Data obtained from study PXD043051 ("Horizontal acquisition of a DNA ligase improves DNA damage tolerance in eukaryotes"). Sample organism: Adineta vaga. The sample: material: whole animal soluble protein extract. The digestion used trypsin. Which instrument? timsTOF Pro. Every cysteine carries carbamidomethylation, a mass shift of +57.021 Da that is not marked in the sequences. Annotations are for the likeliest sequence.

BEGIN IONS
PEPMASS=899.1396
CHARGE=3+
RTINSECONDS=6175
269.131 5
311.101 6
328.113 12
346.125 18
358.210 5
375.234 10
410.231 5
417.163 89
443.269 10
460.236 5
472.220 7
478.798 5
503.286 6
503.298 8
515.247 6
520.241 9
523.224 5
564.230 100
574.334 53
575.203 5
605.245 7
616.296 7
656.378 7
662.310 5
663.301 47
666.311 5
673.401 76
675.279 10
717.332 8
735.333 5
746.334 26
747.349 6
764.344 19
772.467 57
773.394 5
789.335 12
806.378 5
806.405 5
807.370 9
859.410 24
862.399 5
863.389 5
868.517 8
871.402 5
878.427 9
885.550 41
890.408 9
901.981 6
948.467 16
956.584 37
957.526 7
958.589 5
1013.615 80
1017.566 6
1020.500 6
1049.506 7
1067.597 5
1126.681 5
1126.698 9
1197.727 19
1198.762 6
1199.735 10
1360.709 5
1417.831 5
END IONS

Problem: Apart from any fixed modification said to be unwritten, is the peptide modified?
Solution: Yes, the peptide is modified: acetylation on the N-terminus.

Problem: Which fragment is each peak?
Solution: 375.234 -> y_3 +SLR, 503.298 -> y_4 +Q, 574.334 -> y_5 +A, 673.401 -> y_6 +V, 772.467 -> y_7 +V, 885.550 -> y_8 +L, 956.584 -> y_9 +A, 478.798 -> y_9²⁺, 1013.615 -> y_10 +G, 1126.698 -> y_11 +L, 1197.727 -> y_12 +A, 1417.831 -> y_14 +GY, 346.125 -> b_3 +[Acetyl]-SSE, 417.163 -> b_4 +A, 564.230 -> b_5 +F, 663.301 -> b_6 +V, 764.344 -> b_7 +T, 948.467 -> b_9 +LA, 1049.506 -> b_10 +T, 358.210 -> y_3-NH3, 656.378 -> y_6-NH3, 868.517 -> y_8-NH3, 957.526 -> y_19-H2O²⁺, 328.113 -> b_3-H2O, 746.334 -> b_7-H2O, 859.410 -> b_8-H2O

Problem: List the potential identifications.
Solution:
- [Acetyl]-SSEAFVTLATNDGYALGALVVAQSLR	0.99

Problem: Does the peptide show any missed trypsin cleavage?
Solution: There are none.

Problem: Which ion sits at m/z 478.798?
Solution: The signal at m/z 478.798 is annotated y_9²⁺: the last 9 residues (ALVVAQSLR), charge 2+.

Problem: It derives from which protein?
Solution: glycogenin glucosyltransferase (IZO911_LOCUS20007, A0A818QW47, Adineta steineri), residues 2 to 27 (shared; other genes: 3).